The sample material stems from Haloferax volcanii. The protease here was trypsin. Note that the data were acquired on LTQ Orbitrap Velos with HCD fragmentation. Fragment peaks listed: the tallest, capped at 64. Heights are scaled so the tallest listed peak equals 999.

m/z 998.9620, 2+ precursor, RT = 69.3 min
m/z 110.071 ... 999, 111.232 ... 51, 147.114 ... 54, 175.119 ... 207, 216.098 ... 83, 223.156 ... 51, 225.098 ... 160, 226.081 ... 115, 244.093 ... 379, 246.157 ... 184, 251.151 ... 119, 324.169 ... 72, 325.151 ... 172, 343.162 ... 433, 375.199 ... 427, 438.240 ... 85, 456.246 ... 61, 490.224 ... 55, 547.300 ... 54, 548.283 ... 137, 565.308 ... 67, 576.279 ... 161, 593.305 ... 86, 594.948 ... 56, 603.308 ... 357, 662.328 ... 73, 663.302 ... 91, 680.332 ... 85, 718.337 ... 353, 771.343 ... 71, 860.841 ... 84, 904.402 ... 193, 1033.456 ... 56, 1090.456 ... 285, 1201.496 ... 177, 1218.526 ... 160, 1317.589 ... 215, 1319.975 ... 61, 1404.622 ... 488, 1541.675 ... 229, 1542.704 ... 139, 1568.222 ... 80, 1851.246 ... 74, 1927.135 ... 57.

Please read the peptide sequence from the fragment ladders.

The precursor at m/z 998.9620, charge 2+, has a neutral mass of 1995.909 Da.

y ions in order from the C-terminus, measured from water plus a proton (19.018):
y1 175.119: +156.101 = R
y2 246.157: +71.038 = A
y3 375.199: +129.042 = E
y4 490.224: +115.025 = D
y5 603.308: +113.084 = L/I
y6 718.337: +115.029 = D
y ion 904.402: +186.065 = a gap (could be W, or A + D, or E + G, in either order)
y ion 1033.456: +129.054 = E
y ion 1218.526: +185.070 = a gap (could be A + N, or G + Q, in either order)
y ion 1317.589: +99.063 = V
y ion 1404.622: +87.033 = S
y ion 1541.675: +137.053 = H
Between the last y ion and the whole peptide (MH+): 455.24 = a gap, not read here

Stepping through the b ions from the N-terminus, beginning from a proton (1.007):
b2 244.093: +243.086 = a gap (could be D + Q, or E + N, or G + W, in either order)
b3 343.162: +99.069 = V
b4 456.246: +113.084 = L/I
b5 593.305: +137.059 = H
b6 680.332: +87.027 = S

From these steps alone: [243.086 Da]VLHSV[185.070 Da]E[186.065 Da]DLDEAR. Each L may be isoleucine.

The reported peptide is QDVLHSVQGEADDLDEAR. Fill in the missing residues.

QD weighs 243.086, for the gap of 243.086.
QG weighs 185.080, for the gap of 185.070.
AD weighs 186.064, for the gap of 186.065.
The whole peptide comes to 1995.913 Da, against 1995.909 measured.

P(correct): 0.99
Assignments:
mz,ion
110.07,imm H
175.12,y1+
216.10,a2+
223.16,internal LH-CO
225.10,internal HS
226.08,b2-H2O+
244.09,b2+
246.16,y2+
251.15,internal LH
324.17,internal HSV
325.15,b3-H2O+
343.16,b3+
375.20,y3+
438.24,b4-H2O+
456.25,b4+
490.22,y4+
565.31,a5+
576.28,b5-NH3+
593.31,b5+
603.31,y5+
662.33,b6-H2O+
680.33,b6+
718.34,y6+
771.34,y14++
904.40,y8+
1033.46,y9+
1090.46,y10+
1201.50,y11-NH3+
1218.53,y11+
1317.59,y12+
1404.62,y13+
1541.68,y14+